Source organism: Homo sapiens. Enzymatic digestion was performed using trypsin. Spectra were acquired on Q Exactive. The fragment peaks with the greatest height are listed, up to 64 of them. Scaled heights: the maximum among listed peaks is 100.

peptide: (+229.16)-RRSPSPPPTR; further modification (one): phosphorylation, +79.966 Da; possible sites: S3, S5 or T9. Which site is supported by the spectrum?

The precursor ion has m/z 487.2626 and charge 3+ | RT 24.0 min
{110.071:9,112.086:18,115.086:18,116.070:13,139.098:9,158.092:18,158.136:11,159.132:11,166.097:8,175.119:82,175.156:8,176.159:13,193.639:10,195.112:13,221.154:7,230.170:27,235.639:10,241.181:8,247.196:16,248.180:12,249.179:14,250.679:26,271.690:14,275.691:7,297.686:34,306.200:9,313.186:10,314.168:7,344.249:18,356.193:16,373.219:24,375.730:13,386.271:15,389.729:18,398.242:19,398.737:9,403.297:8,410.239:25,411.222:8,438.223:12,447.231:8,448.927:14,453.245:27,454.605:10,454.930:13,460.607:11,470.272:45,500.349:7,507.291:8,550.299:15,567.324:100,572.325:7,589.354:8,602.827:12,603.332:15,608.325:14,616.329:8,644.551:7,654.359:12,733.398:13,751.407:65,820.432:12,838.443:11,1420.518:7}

Take y6 at 654.359 and y7 at 751.407: this evidence fits S3 and not S5. Ion evidence (y4 at 470.272, y5 at 567.324 and y7 at 751.407) fits S3, not T9. (+229.16)-RRS(+79.97)PSPPPTR, with S3 as the site.

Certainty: high, 99%
Fragment assignments: 112.086 -> immonium R-NH3; 158.092 -> y1-NH3; 175.119 -> y1; 193.639 -> b1²⁺; 195.112 -> internal PP; 230.170 -> cleaved tag; 235.639 -> y4²⁺; 271.690 -> b2²⁺; 306.200 -> b3-H3PO4²⁺; 356.193 -> y3-NH3; 373.219 -> y3; 386.271 -> b1; 398.242 -> b5-H3PO4²⁺; 438.223 -> b5-H2O²⁺; 447.231 -> b5²⁺; 453.245 -> y4-NH3; 454.605 -> p-H3PO4³⁺; 470.272 -> y4; 550.299 -> y5-NH3; 567.324 -> y5; 654.359 -> y6; 733.398 -> y7-H2O; 751.407 -> y7; 820.432 -> y8-H3PO4